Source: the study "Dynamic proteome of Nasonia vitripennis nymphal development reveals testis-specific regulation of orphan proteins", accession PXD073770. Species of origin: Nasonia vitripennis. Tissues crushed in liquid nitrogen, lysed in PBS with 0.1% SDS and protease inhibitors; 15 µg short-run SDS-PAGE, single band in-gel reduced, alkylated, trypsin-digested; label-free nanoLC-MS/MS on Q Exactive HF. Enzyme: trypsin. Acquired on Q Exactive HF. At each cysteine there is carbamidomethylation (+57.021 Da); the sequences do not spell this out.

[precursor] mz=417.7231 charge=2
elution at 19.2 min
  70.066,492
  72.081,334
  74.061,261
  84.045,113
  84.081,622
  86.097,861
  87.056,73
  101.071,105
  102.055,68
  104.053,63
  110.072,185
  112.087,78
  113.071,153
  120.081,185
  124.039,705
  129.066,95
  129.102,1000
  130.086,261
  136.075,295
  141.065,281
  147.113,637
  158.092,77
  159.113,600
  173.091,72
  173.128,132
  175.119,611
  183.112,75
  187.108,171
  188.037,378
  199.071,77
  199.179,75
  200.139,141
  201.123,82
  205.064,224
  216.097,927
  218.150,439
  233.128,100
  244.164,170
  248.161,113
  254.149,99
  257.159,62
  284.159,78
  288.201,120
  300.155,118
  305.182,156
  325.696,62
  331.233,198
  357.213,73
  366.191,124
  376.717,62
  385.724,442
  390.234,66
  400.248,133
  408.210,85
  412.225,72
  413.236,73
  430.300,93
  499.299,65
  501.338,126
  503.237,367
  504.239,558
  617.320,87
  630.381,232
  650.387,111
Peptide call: GM(ox)EAVLAK - very high, 99%
PTMs: oxidation on M2
Formula: C35H63N9O12S
Backbone bonds with an ion: 6 of 7
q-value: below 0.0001
From protein: NADP-dependent oxidoreductase domain-containing protein (A0A7M6UVA9)
Protein positions: 148-155
Precursor neutral mass: 833.432 Da
Stretches of unproven order: G1-M2
Assignments: 147.113 y1 | 218.150 y2 | 331.233 y3 | 430.300 y4 | 501.338 y5 | 630.381 y6 | 205.064 b2 | 129.102 y1-H2O | 130.086 y1-NH3 | 200.139 y2-H2O | 201.123 y2-NH3 | 141.065 b2-CH4SO | 385.724 parent-CH4SO²⁺ | 300.155 int(EAV) | 413.236 int(EAVL) | 72.081 imm(V) | 84.045 imm(E-H2O) | 84.081 imm(K-NH3) | 86.097 imm(L/I) | 102.055 imm(E) | 104.053 imm(M)